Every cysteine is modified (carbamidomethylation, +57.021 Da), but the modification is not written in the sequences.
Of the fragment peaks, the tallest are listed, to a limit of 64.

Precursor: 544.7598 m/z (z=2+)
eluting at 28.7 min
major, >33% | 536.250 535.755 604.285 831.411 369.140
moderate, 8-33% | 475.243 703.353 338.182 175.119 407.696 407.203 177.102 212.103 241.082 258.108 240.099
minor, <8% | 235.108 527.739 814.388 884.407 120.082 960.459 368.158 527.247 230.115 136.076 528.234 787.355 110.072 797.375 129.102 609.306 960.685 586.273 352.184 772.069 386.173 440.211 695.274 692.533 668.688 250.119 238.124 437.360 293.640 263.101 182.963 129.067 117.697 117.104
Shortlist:
1. QEQVEHYR (confidence 99%)
Modifications: none; Formula: C46H69N15O16; Mass error: +0.3 ppm; Organism: Homo sapiens; Order not shown by the fragments: none
What each peak is:
y1: 175.12
y2: 338.18
y3: 475.24
y4: 604.29
y5: 703.35
y5 2+: 352.18
y6: 831.41
y7: 960.46
b2: 258.11
b3: 386.17
y4-H2O: 586.27
y4-H2O 2+: 293.64
y6-NH3: 814.39
y6-H2O 2+: 407.20
y6-NH3 2+: 407.70
b2-H2O: 240.10
b2-NH3: 241.08
b3-H2O: 368.16
b3-NH3: 369.14
a2: 230.12
prec-H2O 2+: 535.76
prec-NH3 2+: 536.25
immonium H: 110.07
immonium Y: 136.08

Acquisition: This one is from Homo sapiens. Peptides were fragmented with HCD.